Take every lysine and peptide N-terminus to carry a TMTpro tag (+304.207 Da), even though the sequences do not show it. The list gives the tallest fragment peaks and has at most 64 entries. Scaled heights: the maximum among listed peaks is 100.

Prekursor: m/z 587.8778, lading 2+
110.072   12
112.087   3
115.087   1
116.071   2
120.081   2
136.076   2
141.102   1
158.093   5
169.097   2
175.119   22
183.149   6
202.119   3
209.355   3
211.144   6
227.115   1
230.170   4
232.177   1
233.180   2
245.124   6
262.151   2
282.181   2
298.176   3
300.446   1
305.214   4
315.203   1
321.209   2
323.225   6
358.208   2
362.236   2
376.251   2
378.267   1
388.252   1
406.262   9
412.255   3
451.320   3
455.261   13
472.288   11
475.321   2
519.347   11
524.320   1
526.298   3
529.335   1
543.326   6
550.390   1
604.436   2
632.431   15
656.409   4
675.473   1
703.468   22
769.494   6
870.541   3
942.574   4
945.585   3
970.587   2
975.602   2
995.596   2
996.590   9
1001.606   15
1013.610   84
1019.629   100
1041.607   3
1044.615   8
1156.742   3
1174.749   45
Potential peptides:
#1 TLLAPLSR (prob. 99%)
Modified residues: only the fixed ones | Calculated mass: 1173.7406 Da | Mass error: +0.4 ppm | Intensity explained: 39% | From protein: Iron-sulfur cluster co-chaperone protein HscB (HSCB, Q8IWL3) | Protein's organism: Homo sapiens | Observed mass: 1173.741 Da | Order not fixed by the main ion series: P5-L6
Annotated peaks: y1 175.119, y2 262.151, y4 472.288, y5 543.326, y6 656.409, y7 769.494, b1 406.262, b2 519.347, b3 632.431, b4 703.468, y1-NH3 158.093, y2-NH3 245.124, y3-NH3 358.208, y4-NH3 455.261, y5-NH3 526.298, a1 378.267, a3 604.436, a4 675.473, precursor 1174.749, int LAP 282.181, int PLS 298.176, imm R-NH3 112.087, intact tag 305.214

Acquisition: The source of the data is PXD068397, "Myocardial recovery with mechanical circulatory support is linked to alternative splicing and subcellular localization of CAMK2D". Origin (species): Homo sapiens. The study seeks molecular signatures of myocardial recovery (reverse remodeling) after left ventricular assist device support in heart failure. Paired pre- and post-LVAD myocardial samples from responders and non-responders, plus non-failing control hearts, were profiled by RNA-seq and TMT proteomics and phosphoproteomics, with follow-up in rodent cardiomyocytes and engineered heart tissues. Digestion enzyme: trypsin. Measured on Q Exactive HF-X. Peaks come from MaxQuant's processed lists, in which most multiply charged fragments are given as 1+.